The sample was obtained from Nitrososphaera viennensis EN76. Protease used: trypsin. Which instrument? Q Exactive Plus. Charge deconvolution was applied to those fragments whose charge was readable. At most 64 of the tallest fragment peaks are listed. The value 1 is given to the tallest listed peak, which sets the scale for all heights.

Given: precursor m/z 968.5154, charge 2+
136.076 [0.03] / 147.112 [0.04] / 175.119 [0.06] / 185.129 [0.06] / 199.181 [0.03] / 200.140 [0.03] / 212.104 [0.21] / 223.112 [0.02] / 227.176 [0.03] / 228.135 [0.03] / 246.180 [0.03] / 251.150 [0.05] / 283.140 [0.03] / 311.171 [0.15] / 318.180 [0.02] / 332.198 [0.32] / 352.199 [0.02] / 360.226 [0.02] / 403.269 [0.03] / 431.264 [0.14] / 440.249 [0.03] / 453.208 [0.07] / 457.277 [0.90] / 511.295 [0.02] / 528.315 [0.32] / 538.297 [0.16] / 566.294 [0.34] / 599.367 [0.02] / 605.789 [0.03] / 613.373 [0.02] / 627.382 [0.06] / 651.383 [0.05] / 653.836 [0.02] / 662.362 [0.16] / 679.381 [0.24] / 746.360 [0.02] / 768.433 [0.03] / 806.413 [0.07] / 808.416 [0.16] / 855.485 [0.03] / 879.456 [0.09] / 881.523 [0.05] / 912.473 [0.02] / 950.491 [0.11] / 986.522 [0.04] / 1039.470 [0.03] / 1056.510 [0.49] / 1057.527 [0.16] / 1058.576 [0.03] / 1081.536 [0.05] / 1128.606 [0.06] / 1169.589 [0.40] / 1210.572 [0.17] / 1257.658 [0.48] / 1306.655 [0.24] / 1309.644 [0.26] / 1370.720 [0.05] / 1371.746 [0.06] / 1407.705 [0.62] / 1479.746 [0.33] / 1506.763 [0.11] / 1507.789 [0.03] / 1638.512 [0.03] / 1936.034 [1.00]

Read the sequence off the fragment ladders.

The precursor has m/z 968.5154 and charge 2+, which gives a neutral mass of 1935.016 Da.

Start at 19.018 (water plus a proton) and follow the y series from the C-terminus:
y1 147.112: +128.094 = K
y2 246.180: +99.068 = V
y3 360.226: +114.046 = N
y4 457.277: +97.051 = P
y5 528.315: +71.038 = A
y6 627.382: +99.067 = V
y8 855.485: +228.103 = possibly D + L/I, or E + V, or M + P, or N + N (order not shown)
y9 986.522: +131.037 = M
y11 1128.606: +142.084 = possibly A + A
y12 1257.658: +129.052 = E
y14 1507.789: +250.131 = possibly H + L/I (order not shown)
Mass difference, last y ion to MH+: 428.23 = a gap (residues unknown)

Stepping through the b ions from the N-terminus, beginning from a proton (1.007):
b2 227.176: +226.169 = possibly L/I + L/I
b 566.294: +339.118 = a gap (residues unknown)
b 679.381: +113.087 = L/I
b 808.416: +129.035 = E
b 879.456: +71.040 = A
b 950.491: +71.035 = A
b 1081.536: +131.045 = M
b 1210.572: +129.036 = E
b 1309.644: +99.072 = V
b 1479.746: +170.102 = possibly A + V, or G + L/I (order not shown)

Between the cleavages of b 227.176 and y 1507.789, by the precursor mass: 202.07 = possibly A + M, or D + S (order not shown)
Between the cleavages of b 566.294 and y 1507.789, by the precursor mass: 137.05 = H

Result: (226.169 Da)(202.07 Da)HLEAAMEVVAPNVK, incomplete where a mass is shown. L is written for L/I.

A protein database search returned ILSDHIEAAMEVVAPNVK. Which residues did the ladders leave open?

IL weighs 226.168, for the gap of 226.169.
SD weighs 202.059, for the gap of 202.07.
Peptide mass: 1935.014 Da (calculated).

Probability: 0.99
Peak annotations: {"147.112": "y1", "199.181": "a2", "212.104": "PN internal", "227.176": "b2", "246.180": "y2", "251.150": "HI internal", "283.140": "APN internal", "311.171": "PNV internal", "360.226": "y3", "440.249": "y4-NH3", "453.208": "LSDH internal", "457.277": "y4", "511.295": "y5-NH3", "528.315": "y5", "538.297": "a5", "566.294": "b5", "605.789": "b11^2+", "627.382": "y6", "651.383": "a6", "679.381": "b6", "808.416": "b7", "855.485": "y8", "879.456": "b8", "950.491": "b9", "986.522": "y9", "1081.536": "b10", "1128.606": "y11", "1210.572": "b11", "1257.658": "y12", "1309.644": "b12", "1370.720": "y13", "1479.746": "b14", "1507.789": "y14"}